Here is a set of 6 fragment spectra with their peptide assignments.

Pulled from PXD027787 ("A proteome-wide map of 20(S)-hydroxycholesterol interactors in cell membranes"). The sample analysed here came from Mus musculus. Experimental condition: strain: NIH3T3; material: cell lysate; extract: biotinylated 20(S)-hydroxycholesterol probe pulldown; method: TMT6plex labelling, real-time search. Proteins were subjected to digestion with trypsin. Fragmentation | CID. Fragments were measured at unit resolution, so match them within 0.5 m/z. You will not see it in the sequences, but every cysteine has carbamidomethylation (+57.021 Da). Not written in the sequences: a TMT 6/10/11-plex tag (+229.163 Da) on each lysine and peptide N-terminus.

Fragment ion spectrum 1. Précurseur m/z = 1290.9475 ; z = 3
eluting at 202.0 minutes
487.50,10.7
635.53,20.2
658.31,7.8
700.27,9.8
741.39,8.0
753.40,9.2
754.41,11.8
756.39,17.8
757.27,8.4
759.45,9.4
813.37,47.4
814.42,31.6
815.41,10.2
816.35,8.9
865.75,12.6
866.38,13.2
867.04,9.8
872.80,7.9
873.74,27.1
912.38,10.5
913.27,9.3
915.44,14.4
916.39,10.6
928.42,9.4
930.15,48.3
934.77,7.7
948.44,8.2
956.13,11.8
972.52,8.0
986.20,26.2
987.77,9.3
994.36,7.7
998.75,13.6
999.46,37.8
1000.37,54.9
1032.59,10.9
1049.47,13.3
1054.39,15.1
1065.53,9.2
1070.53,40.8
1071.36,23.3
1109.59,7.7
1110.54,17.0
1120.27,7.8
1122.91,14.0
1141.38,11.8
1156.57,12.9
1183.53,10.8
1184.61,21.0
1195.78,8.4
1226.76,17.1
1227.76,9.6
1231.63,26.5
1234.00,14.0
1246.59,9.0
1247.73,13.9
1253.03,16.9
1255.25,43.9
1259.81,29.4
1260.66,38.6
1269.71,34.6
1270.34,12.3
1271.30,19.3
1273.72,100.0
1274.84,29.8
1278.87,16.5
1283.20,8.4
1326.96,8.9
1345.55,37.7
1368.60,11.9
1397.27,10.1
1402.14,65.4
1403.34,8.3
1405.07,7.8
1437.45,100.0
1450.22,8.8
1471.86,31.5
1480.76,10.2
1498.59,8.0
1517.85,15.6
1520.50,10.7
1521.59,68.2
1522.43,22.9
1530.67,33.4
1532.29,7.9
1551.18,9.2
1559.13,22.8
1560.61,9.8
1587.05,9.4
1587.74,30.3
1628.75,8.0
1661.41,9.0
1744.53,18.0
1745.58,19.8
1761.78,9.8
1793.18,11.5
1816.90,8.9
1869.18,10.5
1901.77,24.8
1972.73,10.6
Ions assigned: 487.50 (b(3) or b(7)²⁺) | 753.40 (b(5)) | 756.39 (y(6)) | 757.27 (y(6) iso1) | 813.37 (y(7)) | 814.42 (y(7) iso1) | 872.80 (b(14)²⁺) | 912.38 (y(8)) | 986.20 (b(16)²⁺) | 999.46 (y(9)) | 1065.53 (b(18)²⁺) | 1070.53 (y(10)) | 1071.36 (y(10) iso1) | 1183.53 (y(11)) | 1195.78 (y(33)³⁺) | 1368.60 (y(13)) | 1587.05 (b(29)²⁺) | 1628.75 (y(15)) | 1793.18 (y(33)²⁺)
Match: GVTEHYGISIDDIDLISANMENALASVGGFCCGR
Confidence: confident, 99%

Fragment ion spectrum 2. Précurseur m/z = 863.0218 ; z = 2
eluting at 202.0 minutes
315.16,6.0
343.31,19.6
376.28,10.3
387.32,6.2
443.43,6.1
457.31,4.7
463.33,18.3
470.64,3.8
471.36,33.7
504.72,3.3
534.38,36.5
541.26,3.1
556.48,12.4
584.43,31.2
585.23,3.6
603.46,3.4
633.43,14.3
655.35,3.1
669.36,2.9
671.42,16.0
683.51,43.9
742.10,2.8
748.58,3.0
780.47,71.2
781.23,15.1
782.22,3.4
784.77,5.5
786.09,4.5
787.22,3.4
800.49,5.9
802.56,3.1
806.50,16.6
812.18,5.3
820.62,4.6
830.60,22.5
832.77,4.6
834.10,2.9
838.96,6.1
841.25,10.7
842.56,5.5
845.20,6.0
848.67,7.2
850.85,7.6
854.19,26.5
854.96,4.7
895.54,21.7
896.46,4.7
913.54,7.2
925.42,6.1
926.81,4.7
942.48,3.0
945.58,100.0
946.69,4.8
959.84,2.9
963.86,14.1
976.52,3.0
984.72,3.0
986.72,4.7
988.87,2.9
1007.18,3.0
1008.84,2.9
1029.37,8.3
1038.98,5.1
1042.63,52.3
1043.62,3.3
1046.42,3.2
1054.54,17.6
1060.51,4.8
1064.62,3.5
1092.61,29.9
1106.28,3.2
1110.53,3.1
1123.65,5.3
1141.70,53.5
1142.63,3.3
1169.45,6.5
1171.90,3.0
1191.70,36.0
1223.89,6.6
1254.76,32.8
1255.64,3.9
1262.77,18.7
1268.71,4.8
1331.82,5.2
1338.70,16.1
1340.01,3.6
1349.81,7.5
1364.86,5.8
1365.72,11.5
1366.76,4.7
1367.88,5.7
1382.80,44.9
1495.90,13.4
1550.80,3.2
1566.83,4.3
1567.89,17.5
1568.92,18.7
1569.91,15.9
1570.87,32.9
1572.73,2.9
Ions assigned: 343.31 (b(1)) | 376.28 (y(1)) | 443.43 (a(2)) | 463.33 (y(2)) | 471.36 (b(2)) | 534.38 (y(3)) | 556.48 (a(3)) | 584.43 (b(3)) | 633.43 (y(4)) | 683.51 (b(4)) | 780.47 (y(5)) | 802.56 (a(5)) | 830.60 (b(5)) | 854.19 (parent-H2O²⁺) | 895.54 (y(6)) | 896.46 (y(6) iso1) | 945.58 (b(6)) | 946.69 (b(6) iso1) | 1042.63 (y(7)) | 1043.62 (y(7) iso1) | 1064.62 (a(7)) | 1092.61 (b(7)) | 1123.65 (y(8)-H2O) | 1141.70 (y(8)) | 1142.63 (y(8) iso1) | 1191.70 (b(8)) | 1254.76 (y(9)) | 1255.64 (y(9) iso1) | 1262.77 (b(9)) | 1331.82 (b(10)-H2O) | 1349.81 (b(10)) | 1364.86 (y(10)-H2O) | 1365.72 (y(10)-NH3) | 1366.76 (y(10)-NH3 iso1) | 1382.80 (y(10))
Match: LQIVFDFVASK
Confidence: confident, 99%

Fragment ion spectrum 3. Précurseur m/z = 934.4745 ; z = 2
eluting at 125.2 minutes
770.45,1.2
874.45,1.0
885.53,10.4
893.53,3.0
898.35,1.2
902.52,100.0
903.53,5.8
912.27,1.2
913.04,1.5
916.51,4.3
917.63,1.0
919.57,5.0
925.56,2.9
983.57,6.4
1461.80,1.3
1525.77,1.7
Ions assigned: 770.45 (b(4)) | 885.53 (b(5)) | 983.57 (y(8))
Match: LTYYDGM[+15.9949]IQLSYR
Confidence: probable, 90%

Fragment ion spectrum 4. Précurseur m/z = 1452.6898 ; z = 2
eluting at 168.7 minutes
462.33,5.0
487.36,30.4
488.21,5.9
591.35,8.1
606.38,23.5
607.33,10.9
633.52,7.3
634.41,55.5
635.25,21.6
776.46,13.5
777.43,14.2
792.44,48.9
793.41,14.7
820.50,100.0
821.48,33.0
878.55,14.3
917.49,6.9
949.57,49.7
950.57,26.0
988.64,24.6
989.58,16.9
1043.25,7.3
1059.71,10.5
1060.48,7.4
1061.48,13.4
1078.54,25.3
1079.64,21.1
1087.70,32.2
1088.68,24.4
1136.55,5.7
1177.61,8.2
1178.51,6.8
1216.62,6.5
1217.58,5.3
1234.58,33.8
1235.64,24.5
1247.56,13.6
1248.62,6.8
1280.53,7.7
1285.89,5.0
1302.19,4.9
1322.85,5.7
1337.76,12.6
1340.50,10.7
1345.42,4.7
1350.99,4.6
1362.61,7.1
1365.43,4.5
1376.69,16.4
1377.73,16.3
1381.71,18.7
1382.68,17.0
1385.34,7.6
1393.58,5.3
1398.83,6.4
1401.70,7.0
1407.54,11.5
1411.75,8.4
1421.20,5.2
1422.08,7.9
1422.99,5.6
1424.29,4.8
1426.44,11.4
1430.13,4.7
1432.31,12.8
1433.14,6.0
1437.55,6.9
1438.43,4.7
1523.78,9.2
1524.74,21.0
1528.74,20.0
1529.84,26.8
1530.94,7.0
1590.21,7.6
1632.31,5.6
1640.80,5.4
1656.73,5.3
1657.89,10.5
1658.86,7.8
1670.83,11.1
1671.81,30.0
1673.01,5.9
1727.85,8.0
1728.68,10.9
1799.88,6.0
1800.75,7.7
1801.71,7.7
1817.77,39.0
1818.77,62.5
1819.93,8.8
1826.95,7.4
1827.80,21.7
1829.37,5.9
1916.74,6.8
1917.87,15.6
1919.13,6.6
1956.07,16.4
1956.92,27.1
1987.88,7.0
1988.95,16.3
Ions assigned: 462.33 (y(4)) | 487.36 (b(2)) | 488.21 (b(2) iso1) | 591.35 (y(5)) | 606.38 (a(3)) | 634.41 (b(3)) | 635.25 (b(3) iso1) | 777.43 (y(7)) | 792.44 (a(4)) | 820.50 (b(4)) | 821.48 (b(4) iso1) | 878.55 (y(8)) | 917.49 (b(5)) | 949.57 (y(9)) | 950.57 (y(9) iso1) | 988.64 (b(6)) | 989.58 (b(6) iso1) | 1043.25 (y(19)²⁺) | 1059.71 (a(7)) | 1061.48 (y(10)-NH3) | 1078.54 (y(10)) | 1079.64 (y(10) iso1) | 1087.70 (b(7)) | 1088.68 (b(7) iso1) | 1177.61 (y(11)) | 1178.51 (y(11) iso1) | 1216.62 (y(12)-H2O) | 1234.58 (y(12)) | 1235.64 (y(12) iso1) | 1247.56 (b(8)) | 1248.62 (b(8) iso1) | 1376.69 (b(9)) | 1377.73 (b(9) iso1) | 1381.71 (y(13)) | 1382.68 (y(13) iso1) | 1523.78 (b(10)) | 1528.74 (y(14)) | 1640.80 (y(15)-NH3) | 1657.89 (y(15)) | 1658.86 (y(15) iso1) | 1670.83 (b(11)) | 1727.85 (b(12)) | 1799.88 (y(16)-H2O) | 1800.75 (y(16)-NH3) | 1801.71 (y(16)-NH3 iso1) | 1817.77 (y(16)) | 1826.95 (b(13)) | 1956.07 (b(14)) | 1987.88 (y(18))
Match: EQFWPAVCEFFGVEATGEESSIR
Confidence: confident, 99%

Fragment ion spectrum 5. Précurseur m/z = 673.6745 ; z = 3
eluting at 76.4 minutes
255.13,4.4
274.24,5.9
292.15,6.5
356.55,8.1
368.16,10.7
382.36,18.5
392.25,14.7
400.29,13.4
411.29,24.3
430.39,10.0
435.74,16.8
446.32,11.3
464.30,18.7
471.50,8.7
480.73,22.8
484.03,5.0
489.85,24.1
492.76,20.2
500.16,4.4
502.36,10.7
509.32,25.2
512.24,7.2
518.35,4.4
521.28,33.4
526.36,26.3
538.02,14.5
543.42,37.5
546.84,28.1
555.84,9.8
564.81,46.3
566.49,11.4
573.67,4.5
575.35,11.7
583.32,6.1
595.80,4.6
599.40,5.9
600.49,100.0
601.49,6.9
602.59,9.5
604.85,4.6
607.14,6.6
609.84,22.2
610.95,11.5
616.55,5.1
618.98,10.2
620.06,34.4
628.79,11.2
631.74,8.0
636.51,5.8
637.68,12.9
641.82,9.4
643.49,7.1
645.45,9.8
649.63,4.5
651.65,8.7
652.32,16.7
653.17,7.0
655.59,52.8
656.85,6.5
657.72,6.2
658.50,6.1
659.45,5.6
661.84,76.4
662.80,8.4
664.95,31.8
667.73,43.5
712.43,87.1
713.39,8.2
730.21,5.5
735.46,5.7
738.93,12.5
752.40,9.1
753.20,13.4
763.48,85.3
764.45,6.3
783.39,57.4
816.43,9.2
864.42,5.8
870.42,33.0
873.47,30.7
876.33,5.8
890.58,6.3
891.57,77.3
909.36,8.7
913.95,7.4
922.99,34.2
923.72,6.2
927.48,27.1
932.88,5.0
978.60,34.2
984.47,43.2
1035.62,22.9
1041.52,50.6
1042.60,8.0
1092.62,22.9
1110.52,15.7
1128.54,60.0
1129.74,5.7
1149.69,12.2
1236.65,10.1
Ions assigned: 274.24 (y(2)) | 392.25 (y(7)²⁺) | 411.29 (y(3)) | 430.39 (b(2)) | 435.74 (y(8)²⁺) | 464.30 (y(9)²⁺) | 492.76 (y(10)²⁺) | 509.32 (y(4)-NH3) | 512.24 (y(11)-H2O²⁺) | 521.28 (y(11)²⁺) | 526.36 (y(4)) | 538.02 (b(9)-H2O²⁺) | 543.42 (b(3)) | 546.84 (b(9)²⁺) | 555.84 (y(12)-H2O²⁺) | 564.81 (y(12)²⁺) | 566.49 (b(10)-H2O²⁺) | 575.35 (b(10)²⁺) | 600.49 (b(4)) | 601.49 (b(4) iso1) | 609.84 (b(11)-H2O²⁺) | 618.98 (b(11)²⁺) | 628.79 (y(13)²⁺) | 645.45 (b(12)-H2O²⁺) | 667.73 (parent-H2O³⁺) | 712.43 (y(6)) | 713.39 (y(6) iso1) | 735.46 (a(5)) | 763.48 (b(5)) | 764.45 (b(5) iso1) | 783.39 (y(7)) | 864.42 (b(16)-H2O²⁺) | 870.42 (y(8)) | 873.47 (b(16)²⁺) | 891.57 (b(6)) | 913.95 (b(17)-H2O²⁺) | 922.99 (b(17)²⁺) | 927.48 (y(9)) | 978.60 (b(7)) | 984.47 (y(10)) | 1035.62 (b(8)) | 1041.52 (y(11)) | 1042.60 (y(11) iso1) | 1092.62 (b(9)) | 1110.52 (y(12)-H2O) | 1128.54 (y(12)) | 1149.69 (b(10)) | 1236.65 (b(11))
Match: SLLGYQSGGGSAGEDHVR
Confidence: confident, 99%

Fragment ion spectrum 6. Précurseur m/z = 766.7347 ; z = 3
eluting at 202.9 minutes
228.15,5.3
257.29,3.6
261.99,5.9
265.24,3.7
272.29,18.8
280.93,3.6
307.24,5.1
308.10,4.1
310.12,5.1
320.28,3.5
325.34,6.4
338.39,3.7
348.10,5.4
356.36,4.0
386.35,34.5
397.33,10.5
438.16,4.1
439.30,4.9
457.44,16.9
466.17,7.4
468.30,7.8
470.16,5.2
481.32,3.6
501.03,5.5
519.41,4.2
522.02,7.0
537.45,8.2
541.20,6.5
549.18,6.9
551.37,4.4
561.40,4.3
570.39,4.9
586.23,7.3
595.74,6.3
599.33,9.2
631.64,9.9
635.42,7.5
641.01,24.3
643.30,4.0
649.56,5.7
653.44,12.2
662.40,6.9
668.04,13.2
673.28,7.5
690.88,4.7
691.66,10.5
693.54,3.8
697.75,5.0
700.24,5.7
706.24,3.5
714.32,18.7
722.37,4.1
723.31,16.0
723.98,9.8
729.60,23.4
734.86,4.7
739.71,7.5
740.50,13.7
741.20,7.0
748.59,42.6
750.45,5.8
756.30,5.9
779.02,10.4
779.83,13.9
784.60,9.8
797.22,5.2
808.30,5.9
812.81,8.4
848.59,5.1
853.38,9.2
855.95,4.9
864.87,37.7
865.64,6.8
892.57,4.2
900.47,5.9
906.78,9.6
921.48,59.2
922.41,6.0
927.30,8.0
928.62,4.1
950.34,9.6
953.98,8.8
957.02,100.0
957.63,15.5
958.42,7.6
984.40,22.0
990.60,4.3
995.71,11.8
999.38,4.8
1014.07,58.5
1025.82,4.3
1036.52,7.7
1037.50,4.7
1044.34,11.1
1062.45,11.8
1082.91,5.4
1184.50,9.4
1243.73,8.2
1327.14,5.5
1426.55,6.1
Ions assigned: 272.29 (y(2)) | 386.35 (y(3)) | 439.30 (y(4)-H2O) | 457.44 (y(4)) | 501.03 (y(9)²⁺) | 519.41 (b(2)) | 570.39 (y(5)) | 631.64 (y(11)²⁺) | 641.01 (b(9)-H2O²⁺) | 714.32 (b(4)-H2O or b(10)-H2O²⁺) | 723.31 (b(10)²⁺) | 740.50 (y(7)) | 779.83 (b(11)²⁺) | 853.38 (y(8)) | 864.87 (b(13)²⁺) | 921.48 (b(14)²⁺) | 950.34 (b(6)) | 957.02 (b(15)²⁺) | 1014.07 (b(16)²⁺) | 1062.45 (b(17)²⁺) | 1184.50 (b(8))
Match: ECVNFASFNFLGLLANPR
Confidence: probable, 90%